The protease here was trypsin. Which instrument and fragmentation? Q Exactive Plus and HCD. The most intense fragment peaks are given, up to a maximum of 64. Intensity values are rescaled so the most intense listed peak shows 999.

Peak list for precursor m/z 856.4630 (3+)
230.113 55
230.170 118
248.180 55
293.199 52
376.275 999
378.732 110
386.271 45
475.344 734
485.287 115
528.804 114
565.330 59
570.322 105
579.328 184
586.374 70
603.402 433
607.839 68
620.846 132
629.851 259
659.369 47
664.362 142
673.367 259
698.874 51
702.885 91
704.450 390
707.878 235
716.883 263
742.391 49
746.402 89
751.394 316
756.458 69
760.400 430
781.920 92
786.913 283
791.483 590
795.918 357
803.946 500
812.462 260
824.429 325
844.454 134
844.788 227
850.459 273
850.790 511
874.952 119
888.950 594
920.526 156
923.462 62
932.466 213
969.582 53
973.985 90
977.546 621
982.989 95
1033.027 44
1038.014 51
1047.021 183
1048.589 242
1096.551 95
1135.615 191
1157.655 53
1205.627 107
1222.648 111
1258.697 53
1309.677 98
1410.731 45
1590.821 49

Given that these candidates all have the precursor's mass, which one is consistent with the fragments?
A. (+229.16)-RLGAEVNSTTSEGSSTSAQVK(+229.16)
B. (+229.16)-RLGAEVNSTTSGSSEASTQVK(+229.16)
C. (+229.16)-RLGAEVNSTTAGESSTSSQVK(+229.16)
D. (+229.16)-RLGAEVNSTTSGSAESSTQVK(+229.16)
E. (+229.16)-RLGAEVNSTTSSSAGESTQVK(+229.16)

E fits best. Matches among the b and y ions: 20 for A, 24 for B, 18 for C, 24 for D and 32 for E.

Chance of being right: 0.99
Peak assignments:
376.28 → y1
475.34 → y2
603.40 → y3
704.45 → y4
791.48 → y5
920.53 → y6
977.55 → y7
1048.59 → y8
1135.62 → y9
1222.65 → y10
1309.68 → y11
1410.73 → y12
386.27 → b1
756.46 → b5
378.73 → b5^2
485.29 → b7^2
528.80 → b8^2
1157.66 → b9
579.33 → b9^2
1258.70 → b10
629.85 → b10^2
673.37 → b11^2
716.88 → b12^2
760.40 → b13^2
1590.82 → b14
795.92 → b14^2
824.43 → b15^2
888.95 → b16^2
932.47 → b17^2
982.99 → b18^2
1047.02 → b19^2
1096.55 → b20^2
586.37 → y3-17
1205.63 → y10-17
570.32 → b9-18^2
620.85 → b10-18^2
664.36 → b11-18^2
707.88 → b12-18^2
751.39 → b13-18^2
786.91 → b14-18^2
923.46 → b17-18^2
973.99 → b18-18^2
1038.01 → b19-18^2
850.46 → p-18^3
850.79 → p-17^3
230.11 → TQ internal
230.17 → whole tag